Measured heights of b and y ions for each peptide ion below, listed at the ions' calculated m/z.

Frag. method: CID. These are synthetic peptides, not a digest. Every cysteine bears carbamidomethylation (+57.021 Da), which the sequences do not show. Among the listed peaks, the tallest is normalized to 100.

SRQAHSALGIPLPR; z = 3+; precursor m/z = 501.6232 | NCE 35
<pre>
175.119[1] (y1)
193.132[1] (y3^2)
241.658[6] (y4^2)
244.140[1] (b2)
272.172[2] (y2)
290.651[5] (b5^2)
298.200[1] (y5^2)
334.167[12] (b6^2)
369.686[27] (b7^2)
372.199[1] (b3)
385.256[2] (y3)
426.228[43] (b8^2)
443.236[4] (b4)
454.738[89] (b9^2)
462.287[1] (y9^2)
482.309[100] (y4)
511.281[39] (b10^2)
530.817[1] (y10^2)
559.807[2] (b11^2)
566.335[1] (y11^2)
580.295[7] (b5)
595.393[6] (y5)
616.349[2] (b12^2)
652.414[29] (y6)
664.875[1] (b13^2)
667.327[1] (b6)
738.364[2] (b7)
765.498[11] (y7)
836.535[3] (y8)
851.448[1] (b8)
908.470[3] (b9)
923.567[2] (y9)
1021.554[3] (b10)
</pre>

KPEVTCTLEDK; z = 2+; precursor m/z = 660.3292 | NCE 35
<pre>
226.155[14] (b2)
262.140[25] (y2)
278.160[1] (b5^2)
303.161[1] (y5^2)
355.198[5] (b3)
358.176[1] (b6^2)
383.176[1] (y6^2)
391.182[7] (y3)
408.700[1] (b7^2)
454.266[11] (b4)
465.242[1] (b8^2)
483.234[1] (y8^2)
504.266[10] (y4)
529.763[2] (b9^2)
547.755[1] (y9^2)
555.314[6] (b5)
587.276[12] (b10^2)
596.282[100] (y10^2)
605.314[14] (y5)
715.344[4] (b6)
765.345[15] (y6)
816.392[14] (b7)
866.392[39] (y7)
929.476[21] (b8)
965.461[32] (y8)
1058.519[58] (b9)
1094.503[52] (y9)
1173.546[36] (b10)
1191.556[85] (y10)
</pre>

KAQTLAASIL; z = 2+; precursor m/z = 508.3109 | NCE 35
<pre>
200.139[1] (b2)
245.186[19] (y2)
307.187[1] (b6^2)
328.198[7] (b3)
332.218[20] (y3)
342.706[1] (b7^2)
386.222[15] (b8^2)
403.255[26] (y4)
429.246[59] (b4)
442.764[100] (b9^2)
474.292[29] (y5)
542.330[41] (b5)
587.376[4] (y6)
613.367[44] (b6)
684.404[52] (b7)
688.424[8] (y7)
771.436[66] (b8)
816.483[2] (y8)
884.520[75] (b9)
887.520[1] (y9)
</pre>

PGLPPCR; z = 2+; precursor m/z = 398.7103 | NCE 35
<pre>
155.081[29] (b2)
175.119[1] (y1)
265.131[12] (y4^2)
268.166[56] (b3)
321.673[4] (y5^2)
335.150[1] (y2)
350.184[1] (y6^2)
365.218[3] (b4)
432.202[6] (y3)
462.271[1] (b5)
529.255[100] (y4)
622.302[1] (b6)
642.339[7] (y5)
699.361[6] (y6)
</pre>

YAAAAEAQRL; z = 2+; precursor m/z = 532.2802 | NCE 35
<pre>
235.108[30] (b2)
288.203[15] (y2)
306.145[30] (b3)
308.674[1] (y5^2)
344.193[2] (y6^2)
377.182[26] (b4)
379.711[1] (y7^2)
415.230[10] (y8^2)
416.262[22] (y3)
448.219[24] (b5)
450.749[1] (y9^2)
466.733[100] (b9^2)
487.299[37] (y4)
577.262[17] (b6)
616.341[61] (y5)
648.299[12] (b7)
687.378[70] (y6)
758.416[36] (y7)
776.357[11] (b8)
829.453[56] (y8)
900.490[4] (y9)
932.458[2] (b9)
</pre>

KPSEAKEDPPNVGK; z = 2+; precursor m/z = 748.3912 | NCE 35
<pre>
226.155[1] (b2)
303.203[1] (y3)
313.187[1] (b3)
417.246[1] (y4)
428.214[1] (y8^2)
442.230[1] (b4)
443.219[1] (b8^2)
492.261[1] (y9^2)
513.267[1] (b5)
514.298[1] (y5)
540.272[1] (b10^2)
597.293[1] (b11^2)
611.351[100] (y6)
635.817[2] (y12^2)
641.362[2] (b6)
646.828[5] (b12^2)
675.338[1] (b13^2)
684.344[7] (y13^2)
726.378[2] (y7)
770.404[1] (b7)
855.421[1] (y8)
885.431[88] (b8)
982.484[1] (b9)
983.516[1] (y9)
1054.553[1] (y10)
1079.537[1] (b10)
1183.595[1] (y11)
1193.580[1] (b11)
1270.627[2] (y12)
1292.648[1] (b12)
1349.670[1] (b13)
1367.680[1] (y13)
</pre>

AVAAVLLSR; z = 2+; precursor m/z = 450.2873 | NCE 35
<pre>
171.113[29] (b2)
175.119[8] (y1)
242.150[17] (b3)
262.151[54] (y2)
294.197[1] (y5^2)
313.187[33] (b4)
329.716[1] (y6^2)
365.235[11] (y7^2)
375.235[55] (y3)
412.255[54] (b5)
414.769[3] (y8^2)
488.319[77] (y4)
525.340[42] (b6)
587.388[51] (y5)
638.424[46] (b7)
658.425[23] (y6)
725.456[12] (b8)
729.462[100] (y7)
828.530[1] (y8)
</pre>

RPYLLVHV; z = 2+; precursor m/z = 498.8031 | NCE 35
<pre>
234.152[1] (y4^2)
254.161[2] (b2)
255.145[22] (y2)
322.200[1] (b5^2)
354.214[7] (y3)
371.734[2] (b6^2)
417.224[1] (b3)
420.753[1] (y7^2)
440.264[100] (b7^2)
467.298[3] (y4)
530.309[2] (b4)
580.382[1] (y5)
643.393[9] (b5)
742.461[78] (b6)
743.445[34] (y6)
840.498[3] (y7)
879.520[6] (b7)
</pre>

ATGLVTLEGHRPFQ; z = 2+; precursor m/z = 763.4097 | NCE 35
<pre>
230.114[1] (b3)
294.145[3] (y2)
343.198[8] (b4)
391.198[24] (y3)
435.714[1] (y7^2)
442.266[8] (b5)
490.264[1] (b10^2)
492.257[1] (y8^2)
542.780[18] (y9^2)
543.314[18] (b6)
547.299[45] (y4)
568.315[5] (b11^2)
592.315[20] (y10^2)
616.841[3] (b12^2)
648.857[8] (y11^2)
656.398[6] (b7)
677.367[30] (y12^2)
684.358[28] (y5)
690.375[41] (b13^2)
727.891[11] (y13^2)
741.379[100] (y6)
785.440[5] (b8)
842.462[4] (b9)
870.422[73] (y7)
979.521[26] (b10)
983.506[41] (y8)
1084.553[97] (y9)
1135.622[81] (b11)
1183.622[29] (y10)
1232.675[1] (b12)
1296.706[1] (y11)
1353.727[2] (y12)
1379.743[2] (b13)
</pre>

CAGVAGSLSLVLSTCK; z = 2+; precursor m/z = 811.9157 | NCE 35
<pre>
232.075[2] (b2)
289.096[19] (b3)
307.143[4] (y2)
388.165[19] (b4)
408.191[18] (y3)
454.250[6] (y8^2)
459.202[16] (b5)
495.223[54] (y4)
516.224[7] (b6)
554.308[4] (y10^2)
603.255[5] (b7)
608.307[49] (y5)
618.337[6] (y12^2)
696.382[12] (y14^2)
707.376[34] (y6)
716.340[28] (b8)
731.900[7] (y15^2)
803.372[85] (b9)
820.460[11] (y7)
907.492[53] (y8)
916.456[13] (b10)
1015.524[20] (b11)
1020.576[24] (y9)
1107.608[18] (y10)
1128.608[26] (b12)
1164.629[91] (y11)
1215.640[12] (b13)
1235.666[100] (y12)
1316.688[2] (b14)
1334.735[6] (y13)
1391.756[14] (y14)
1462.793[1] (y15)
1476.719[8] (b15)
</pre>

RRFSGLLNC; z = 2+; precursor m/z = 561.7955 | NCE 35
<pre>
179.048[6] (y1)
293.091[7] (y2)
302.669[1] (b5^2)
313.210[5] (b2)
359.211[7] (b6^2)
406.175[3] (y3)
415.753[13] (b7^2)
460.278[1] (b3)
472.775[100] (b8^2)
483.745[8] (y8^2)
519.260[3] (y4)
576.281[1] (y5)
604.331[2] (b5)
663.313[1] (y6)
717.415[1] (b6)
810.381[2] (y7)
830.500[2] (b7)
944.542[2] (b8)
966.483[2] (y8)
</pre>

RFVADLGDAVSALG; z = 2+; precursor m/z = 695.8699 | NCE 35
<pre>
260.160[1] (y3)
304.177[1] (b2)
347.193[4] (y4)
380.211[1] (b7^2)
403.245[2] (b3)
446.261[1] (y5)
473.243[3] (b9^2)
474.282[3] (b4)
517.298[1] (y6)
522.777[11] (b10^2)
566.293[5] (b11^2)
589.309[4] (b5)
601.812[20] (b12^2)
632.325[1] (y7)
658.354[100] (b13^2)
689.346[1] (y8)
702.393[2] (b6)
759.415[1] (b7)
802.430[1] (y9)
874.442[2] (b8)
917.457[1] (y10)
945.479[6] (b9)
988.495[1] (y11)
1044.547[18] (b10)
1087.563[1] (y12)
1131.579[3] (b11)
1202.616[13] (b12)
</pre>